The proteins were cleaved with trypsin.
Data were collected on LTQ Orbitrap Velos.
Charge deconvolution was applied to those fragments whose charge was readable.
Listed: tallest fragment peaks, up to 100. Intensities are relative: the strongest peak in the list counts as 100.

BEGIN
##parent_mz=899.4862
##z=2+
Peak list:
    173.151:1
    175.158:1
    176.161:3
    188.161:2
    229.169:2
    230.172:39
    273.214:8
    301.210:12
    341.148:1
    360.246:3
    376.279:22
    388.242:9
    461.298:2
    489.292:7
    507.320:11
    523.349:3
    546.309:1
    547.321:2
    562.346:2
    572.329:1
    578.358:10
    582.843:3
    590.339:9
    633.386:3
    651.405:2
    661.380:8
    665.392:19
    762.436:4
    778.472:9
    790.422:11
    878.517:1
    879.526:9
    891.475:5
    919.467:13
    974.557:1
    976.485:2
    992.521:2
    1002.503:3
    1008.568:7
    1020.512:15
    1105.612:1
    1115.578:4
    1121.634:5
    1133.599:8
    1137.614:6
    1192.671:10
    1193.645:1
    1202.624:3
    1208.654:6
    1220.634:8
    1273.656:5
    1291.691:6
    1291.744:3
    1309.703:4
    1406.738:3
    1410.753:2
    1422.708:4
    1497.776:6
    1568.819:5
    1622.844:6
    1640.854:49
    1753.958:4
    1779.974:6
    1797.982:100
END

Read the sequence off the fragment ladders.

A precursor at m/z 899.4862 with charge 2+ means a neutral mass of 1796.958 Da.

The y ladder begins at 19.018 (water plus a proton) and is read from the C-terminus:
y1 376.279: +357.261 = K(+229.16)
y2 507.320: +131.041 = M
y3 578.358: +71.038 = A
y4 665.392: +87.034 = S
y5 778.472: +113.080 = L/I
y6 879.526: +101.054 = T
y7 1008.568: +129.042 = E
y8 1137.614: +129.046 = E
y9 1208.654: +71.040 = A
y10 1309.703: +101.049 = T
y11 1410.753: +101.050 = T
y12 1497.776: +87.023 = S
Step from the final y ion to the whole peptide (MH+): 300.19 = A with the terminal +229.16

b-ion ladder, read starting at the N-terminus, from a single proton (1.007):
b1 301.210: +300.203 = A with the terminal +229.16
b2 388.242: +87.032 = S
b3 489.292: +101.050 = T
b4 590.339: +101.047 = T
b5 661.380: +71.041 = A
b6 790.422: +129.042 = E
b7 919.467: +129.045 = E
b8 1020.512: +101.045 = T
b9 1133.599: +113.087 = L/I
b10 1220.634: +87.035 = S
b12 1422.708: +202.074 = a gap, perhaps A + M, or D + S
From the final b ion to the full peptide (MH+, water subtracted): 357.25 = K(+229.16)

Calculated mass 1796.960 Da; matched peptide [TMT6plex]-ASTTAEETISAMK[TMT6plex]. The steps do not tell L from I, so the letters chosen there are not shown by the ladders.

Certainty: 99%
Marked peaks: {"230.17": "intact tag", "273.21": "a1", "301.21": "b1", "360.25": "a2", "376.28": "y1", "388.24": "b2", "461.30": "a3", "489.29": "b3", "507.32": "y2", "562.35": "a4", "572.33": "b4-H2O", "578.36": "y3", "590.34": "b4", "633.39": "a5", "661.38": "b5", "665.39": "y4", "778.47": "y5", "790.42": "b6", "879.53": "y6", "891.48": "a7", "919.47": "b7", "992.52": "a8", "1002.50": "b8-H2O", "1008.57": "y7", "1020.51": "b8", "1105.61": "a9", "1115.58": "b9-H2O", "1133.60": "b9", "1137.61": "y8", "1202.62": "b10-H2O", "1208.65": "y9", "1220.63": "b10", "1273.66": "b11-H2O", "1291.69": "y10-H2O", "1309.70": "y10", "1410.75": "y11", "1422.71": "b12", "1497.78": "y12", "1797.98": "p"}